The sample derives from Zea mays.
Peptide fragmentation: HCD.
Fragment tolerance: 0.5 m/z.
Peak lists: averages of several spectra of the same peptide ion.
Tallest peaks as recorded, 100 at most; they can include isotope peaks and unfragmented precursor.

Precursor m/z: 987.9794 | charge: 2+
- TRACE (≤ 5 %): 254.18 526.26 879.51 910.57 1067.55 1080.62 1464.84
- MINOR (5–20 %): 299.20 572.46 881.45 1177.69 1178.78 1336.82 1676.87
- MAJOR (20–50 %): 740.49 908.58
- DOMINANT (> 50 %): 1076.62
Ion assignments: 1076.62 [y12], 908.58 [y10], 740.49 [y8], 1177.69 [y13], 881.45 [b10-H2O], 1178.78 [y13+i], 1676.87 [y18], 572.46 [y6], 299.20 [b4], 1464.84 [y16], 1067.55 [b12]
Candidates, best first:
  GGPSPDESATPAPAPAAPAASR | 90%
Mods: none
Molecular formula: C83H131N25O31
Share of listed intensity explained: 90%
Bond coverage: 7 of 21
Order not fixed by the main ion series: G1-S4, P5-D6, E7-A9, P11-A12, P13-A14, P15-A16, A17-R22